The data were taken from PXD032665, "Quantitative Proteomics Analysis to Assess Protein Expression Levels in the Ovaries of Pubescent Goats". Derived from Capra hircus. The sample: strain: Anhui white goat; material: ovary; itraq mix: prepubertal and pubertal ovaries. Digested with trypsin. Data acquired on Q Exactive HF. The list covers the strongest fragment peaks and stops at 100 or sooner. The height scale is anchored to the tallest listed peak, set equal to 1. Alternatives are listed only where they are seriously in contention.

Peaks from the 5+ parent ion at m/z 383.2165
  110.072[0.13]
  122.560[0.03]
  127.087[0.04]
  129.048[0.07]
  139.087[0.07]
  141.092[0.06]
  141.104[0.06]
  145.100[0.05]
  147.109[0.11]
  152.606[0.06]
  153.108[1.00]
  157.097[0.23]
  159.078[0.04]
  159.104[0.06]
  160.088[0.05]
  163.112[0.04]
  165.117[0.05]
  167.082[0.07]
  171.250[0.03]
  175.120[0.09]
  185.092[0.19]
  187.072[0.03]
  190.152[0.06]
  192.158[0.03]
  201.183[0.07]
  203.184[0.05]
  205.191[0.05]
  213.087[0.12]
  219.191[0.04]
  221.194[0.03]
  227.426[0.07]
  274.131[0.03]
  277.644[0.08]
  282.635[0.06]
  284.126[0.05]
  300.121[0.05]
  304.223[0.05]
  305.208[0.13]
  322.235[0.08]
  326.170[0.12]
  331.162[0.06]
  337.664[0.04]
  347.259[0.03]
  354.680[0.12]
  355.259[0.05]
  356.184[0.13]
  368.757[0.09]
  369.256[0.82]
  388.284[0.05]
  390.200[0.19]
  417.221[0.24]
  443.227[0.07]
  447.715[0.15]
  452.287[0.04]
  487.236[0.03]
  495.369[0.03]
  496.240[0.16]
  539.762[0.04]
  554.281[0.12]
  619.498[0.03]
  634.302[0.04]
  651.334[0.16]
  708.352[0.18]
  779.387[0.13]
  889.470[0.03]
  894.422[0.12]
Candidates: {"(itraq8)-K(itraq8)PSPDAGPHGQGR": 0.99}
PTMs: an iTRAQ 8-plex tag on the N-terminus and an iTRAQ 8-plex tag on K1
Precursor error: -3.9 ppm
Matched intensity: 55%
Bond coverage: 10 of 12
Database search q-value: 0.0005
From protein: Reticulocalbin-3 (RCN3, A0A452E684)
Residues: 21-33
Neutral mass: 1911.046 Da
Specificity: one end was not made by the enzyme
Peak annotations: 110.072 (imm(H)) | 157.097 (PS-CO internal) | 159.078 (DA-CO internal) | 167.082 (PS-H2O internal) | 175.120 (y1) | 185.092 (PS internal) | 187.072 (DA internal) | 213.087 (PD internal) | 277.644 (y5^2+) | 284.126 (PDA internal) | 300.121 (SPD internal) | 326.170 (y6^2+) | 331.162 (y10^3+) | 354.680 (y7^2+) | 369.256 (b1^2+) | 390.200 (y8^2+) | 417.221 (y4) | 447.715 (y9^2+) | 487.236 (y10-H2O^2+) | 496.240 (y10^2+) | 539.762 (y11^2+) | 554.281 (y5) | 634.302 (y6-NH3) | 651.334 (y6) | 708.352 (y7) | 779.387 (y8) | 894.422 (y9)